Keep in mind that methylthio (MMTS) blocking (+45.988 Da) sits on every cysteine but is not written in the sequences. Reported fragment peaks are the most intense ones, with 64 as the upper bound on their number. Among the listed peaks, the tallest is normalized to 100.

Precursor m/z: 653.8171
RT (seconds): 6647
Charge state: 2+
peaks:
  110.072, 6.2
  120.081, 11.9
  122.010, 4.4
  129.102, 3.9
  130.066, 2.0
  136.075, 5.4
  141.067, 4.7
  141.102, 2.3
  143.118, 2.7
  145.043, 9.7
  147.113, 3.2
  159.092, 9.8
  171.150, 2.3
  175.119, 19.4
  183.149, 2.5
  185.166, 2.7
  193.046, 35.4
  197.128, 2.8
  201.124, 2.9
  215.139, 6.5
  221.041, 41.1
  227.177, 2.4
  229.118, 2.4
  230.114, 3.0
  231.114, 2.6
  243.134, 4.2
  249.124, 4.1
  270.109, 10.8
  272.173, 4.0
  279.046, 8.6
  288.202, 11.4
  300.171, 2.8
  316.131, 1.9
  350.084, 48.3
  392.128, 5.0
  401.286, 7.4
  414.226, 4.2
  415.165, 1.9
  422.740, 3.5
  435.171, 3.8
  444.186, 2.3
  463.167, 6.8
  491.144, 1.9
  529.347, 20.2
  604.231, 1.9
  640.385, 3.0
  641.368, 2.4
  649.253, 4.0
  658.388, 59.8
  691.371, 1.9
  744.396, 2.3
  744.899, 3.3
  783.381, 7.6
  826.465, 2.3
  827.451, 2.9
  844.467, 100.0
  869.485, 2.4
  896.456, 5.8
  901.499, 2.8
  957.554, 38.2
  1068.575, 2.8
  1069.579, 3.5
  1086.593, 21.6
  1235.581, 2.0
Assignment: ACELWEQILR (0.99)
Molecular formula: C57H91N15O16S2; Explained intensity: 79%; Species: Rattus norvegicus; Precursor neutral mass: 1305.620 Da; Order taken from the database: none
Identified fragments: W immonium 159.092, y1 175.119, a2 193.046, internal EL-CO 215.139, b2 221.041, internal IL 227.177, internal EL 243.134, internal LW-CO 272.173, internal CE 279.046, y2 288.202, internal LW 300.171, internal WE 316.131, b3 350.084, internal CEL 392.128, y3 401.286, y6-NH3^2 414.226, y6^2 422.740, a4 435.171, internal WEQ 444.186, b4 463.167, y4 529.347, y5-H2O 640.385, y5-NH3 641.368, b5 649.253, y5 658.388, y6-H2O 826.465, y6 844.467, y7 957.554, y8-H2O 1068.575, y8-NH3 1069.579, y8 1086.593, y9 1235.581

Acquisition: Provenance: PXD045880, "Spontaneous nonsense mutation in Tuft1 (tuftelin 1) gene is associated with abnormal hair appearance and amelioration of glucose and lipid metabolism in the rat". The sample derives from Rattus norvegicus. Sample conditions: strain: BXH6 recombinant inbred; material: liver; genotype: wild type. Digested with trypsin. Instrument: Orbitrap Exploris 480; fragmentation: HCD.